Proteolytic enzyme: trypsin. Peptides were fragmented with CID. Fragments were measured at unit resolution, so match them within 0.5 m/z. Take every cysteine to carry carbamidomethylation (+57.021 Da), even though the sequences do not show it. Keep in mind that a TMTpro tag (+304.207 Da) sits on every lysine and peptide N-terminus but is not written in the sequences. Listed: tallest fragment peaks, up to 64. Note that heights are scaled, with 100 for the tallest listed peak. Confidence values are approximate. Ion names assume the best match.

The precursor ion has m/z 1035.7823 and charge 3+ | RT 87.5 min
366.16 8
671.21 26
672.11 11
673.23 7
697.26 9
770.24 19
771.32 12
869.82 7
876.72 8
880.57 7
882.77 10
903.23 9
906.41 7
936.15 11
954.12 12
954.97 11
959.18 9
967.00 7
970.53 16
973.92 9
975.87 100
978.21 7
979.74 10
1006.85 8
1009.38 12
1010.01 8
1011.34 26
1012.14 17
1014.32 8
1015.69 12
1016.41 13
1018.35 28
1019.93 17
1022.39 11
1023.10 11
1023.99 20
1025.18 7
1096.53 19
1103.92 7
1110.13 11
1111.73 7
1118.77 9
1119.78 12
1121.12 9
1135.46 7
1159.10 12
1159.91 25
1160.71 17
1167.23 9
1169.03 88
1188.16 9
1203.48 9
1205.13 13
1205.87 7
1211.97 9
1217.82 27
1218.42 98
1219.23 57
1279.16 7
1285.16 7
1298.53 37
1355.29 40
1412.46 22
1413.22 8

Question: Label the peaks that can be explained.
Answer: y5+ at 671.21; y6+ at 770.24; y8+ at 970.53; y20++ at 1205.13; b3+ at 697.26; b14++ at 1011.34; b18++ at 1218.42; b19++ at 1298.53; b21++ at 1412.46; b16-H2O++ at 1110.13; b17-H3PO4++ or b7+ at 1119.78; y5+ iso1 at 672.11; y6+ iso1 at 771.32

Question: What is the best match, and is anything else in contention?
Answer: S[Phospho]PQPPVEEEDEHFDDTVVCLDTY
Certainty: fairly confident
Other contenders: SPQPPVEEEDEHFDDT[Phospho]VVCLDTY, doubtful
The fragments leave the site open.

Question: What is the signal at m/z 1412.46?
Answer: The peak at m/z 1412.46 is the ion b21++, which here means the first 21 residues (SPQPPVEEEDEHFDDTVVCLD), charge 2+.